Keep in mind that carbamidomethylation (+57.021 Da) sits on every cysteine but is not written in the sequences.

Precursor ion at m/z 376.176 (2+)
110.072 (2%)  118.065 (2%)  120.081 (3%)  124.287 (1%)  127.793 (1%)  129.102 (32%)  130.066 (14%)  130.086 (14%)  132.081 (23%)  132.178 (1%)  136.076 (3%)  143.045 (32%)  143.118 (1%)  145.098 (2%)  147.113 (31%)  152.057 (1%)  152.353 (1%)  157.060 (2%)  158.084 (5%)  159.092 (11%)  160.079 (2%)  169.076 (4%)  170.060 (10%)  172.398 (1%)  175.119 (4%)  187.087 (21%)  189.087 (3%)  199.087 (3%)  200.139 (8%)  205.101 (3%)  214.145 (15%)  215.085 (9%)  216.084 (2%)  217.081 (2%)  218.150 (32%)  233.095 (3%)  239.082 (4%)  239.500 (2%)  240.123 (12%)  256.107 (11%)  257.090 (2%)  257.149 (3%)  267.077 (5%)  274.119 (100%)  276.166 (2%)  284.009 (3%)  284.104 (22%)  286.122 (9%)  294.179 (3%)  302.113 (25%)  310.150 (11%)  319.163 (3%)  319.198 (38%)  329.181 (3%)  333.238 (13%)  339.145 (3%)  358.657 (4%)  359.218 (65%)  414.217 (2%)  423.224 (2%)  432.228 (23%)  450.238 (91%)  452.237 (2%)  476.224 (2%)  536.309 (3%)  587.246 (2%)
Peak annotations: 147.113 is y1 +K; 218.150 is y2 +A; 319.198 is y3 +T; 450.238 is y4 +M; 302.113 is b2 +DW; 129.102 is y1-18; 130.086 is y1-17; 200.139 is y2-18; 432.228 is y4-18; 310.150 is y5-17^2; 284.104 is b2-18; 274.119 is a2; 205.101 is int MT-28; 215.085 is int MT-18; 233.095 is int MT; 159.092 is imm(W)
Putative peptide: DWMTAK
Certainty: 90%
Mods: none
Elemental formula: C33H50N8O10S
Matched intensity: 58%
Backbone bonds with an ion: 4 of 5
Protein match: UBX domain-containing protein 11 (UBXN11, Q5T124)
Measured neutral mass: 750.337 Da

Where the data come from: The sample was sourced from Homo sapiens. The sample was digested using trypsin. Tandem mass spectra were obtained by HCD.